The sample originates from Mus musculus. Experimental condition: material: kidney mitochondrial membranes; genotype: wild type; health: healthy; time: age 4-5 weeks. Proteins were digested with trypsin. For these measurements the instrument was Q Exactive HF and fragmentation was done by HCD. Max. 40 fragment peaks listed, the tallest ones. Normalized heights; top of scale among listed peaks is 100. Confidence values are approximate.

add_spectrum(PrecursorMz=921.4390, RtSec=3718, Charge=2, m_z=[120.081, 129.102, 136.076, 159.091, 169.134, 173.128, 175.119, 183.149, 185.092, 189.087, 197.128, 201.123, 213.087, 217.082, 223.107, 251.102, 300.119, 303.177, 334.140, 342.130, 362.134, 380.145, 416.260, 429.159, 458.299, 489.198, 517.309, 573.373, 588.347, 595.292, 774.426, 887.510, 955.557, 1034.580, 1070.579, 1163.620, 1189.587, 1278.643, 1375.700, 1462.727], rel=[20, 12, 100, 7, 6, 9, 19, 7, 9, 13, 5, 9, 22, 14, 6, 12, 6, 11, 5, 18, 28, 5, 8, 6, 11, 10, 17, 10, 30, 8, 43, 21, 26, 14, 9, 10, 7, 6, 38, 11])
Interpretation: DTYSPDEFLWATIQR (99%)
Mods: none; Chemical formula: C84H120N20O27; Mass error: +0.1 ppm; Share of listed intensity explained: 80%; Backbone bonds with an ion: 13 of 14; Peptide ends: one end was not made by the enzyme; Order not fixed by the main ion series: D1-T2
Explained peaks: 175.119 y1 | 303.177 y2 | 416.260 y3 | 517.309 y4 | 588.347 y5 | 774.426 y6 | 887.510 y7 | 1034.580 y8 | 1163.620 y9 | 1278.643 y10 | 1375.700 y11 | 1462.727 y12 | 217.082 b2 | 380.145 b3 | 362.134 b3-H2O | 189.087 a2 | 185.092 int. SP | 213.087 int. PD | 223.107 int. YS-CO | 251.102 int. YS | 300.119 int. SPD | 342.130 int. PDE | 429.159 int. SPDE | 489.198 int. PDEF | 120.081 F immonium | 136.076 Y immonium | 159.091 W immonium